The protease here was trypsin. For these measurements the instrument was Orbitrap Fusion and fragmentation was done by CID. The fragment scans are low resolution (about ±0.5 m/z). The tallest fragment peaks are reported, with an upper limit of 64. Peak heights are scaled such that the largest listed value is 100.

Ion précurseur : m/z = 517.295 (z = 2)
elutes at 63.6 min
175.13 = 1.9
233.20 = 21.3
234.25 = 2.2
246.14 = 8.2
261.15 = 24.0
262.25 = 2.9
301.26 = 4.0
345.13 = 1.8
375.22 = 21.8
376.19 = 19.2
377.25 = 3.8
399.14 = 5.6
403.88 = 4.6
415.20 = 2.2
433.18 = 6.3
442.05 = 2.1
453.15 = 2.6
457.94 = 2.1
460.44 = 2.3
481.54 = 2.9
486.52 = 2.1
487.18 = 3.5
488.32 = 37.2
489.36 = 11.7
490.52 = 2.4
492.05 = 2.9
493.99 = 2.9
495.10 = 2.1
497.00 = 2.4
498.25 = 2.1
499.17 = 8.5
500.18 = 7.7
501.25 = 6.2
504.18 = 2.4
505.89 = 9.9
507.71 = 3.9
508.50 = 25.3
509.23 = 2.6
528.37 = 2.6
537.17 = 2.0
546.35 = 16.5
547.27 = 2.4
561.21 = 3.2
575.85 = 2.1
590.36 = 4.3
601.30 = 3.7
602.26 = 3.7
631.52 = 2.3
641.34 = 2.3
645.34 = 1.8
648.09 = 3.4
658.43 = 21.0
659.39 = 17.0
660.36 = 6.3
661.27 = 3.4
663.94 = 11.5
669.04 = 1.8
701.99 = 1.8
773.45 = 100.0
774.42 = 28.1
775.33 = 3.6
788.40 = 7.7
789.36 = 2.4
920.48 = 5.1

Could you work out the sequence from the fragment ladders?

The neutral mass is 1032.575 Da for the 2+ precursor at m/z 517.295.

Here is the y series, read from the C-terminus and starting from water plus a proton (19.018):
y1 175.13: +156.11 = R
y2 246.14: +71.01 = A
y3 375.22: +129.08 = E
y4 488.32: +113.10 = L/I
y5 601.30: +112.98 = L/I
y6 658.43: +57.13 = G
y7 773.45: +115.02 = D
y8 920.48: +147.03 = F
Difference between MH+ and the last y ion: 113.10 = L/I

In the b series, reading runs from the N-terminus and begins at a proton (1.007):
b2 261.15: +260.14 = possibly E + M, or F + L/I, or L/I + M(+15.99), or P + Y (order not shown)
b3 376.19: +115.04 = D
b4 433.18: +56.99 = G
b5 546.35: +113.17 = L/I
b6 659.39: +113.04 = L/I
b7 788.40: +129.01 = E
MH+ less water exceeds the last b ion by 227.17, corresponding to possibly A + R, or K/Q + V, or L/I + N (order not shown)

For the matched peptide, IFDGLLEAR, the calculated mass is 1032.560 Da. The ladders do not distinguish L from I.

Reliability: very strong
Fragment assignments:
y1	175.13
y2	246.14
y3	375.22
y4	488.32
y5	601.30
y6	658.43
y7	773.45
y8	920.48
b2	261.15
b3	376.19
b4	433.18
b5	546.35
b6	659.39
b7	788.40
b4-H2O	415.20
b5-H2O	528.37
a2	233.20
parent-H2O++	508.50
b3 isotope	377.25
y4 isotope	489.36
b5 isotope	547.27
b6 isotope	660.36
y7 isotope	774.42
b7 isotope	789.36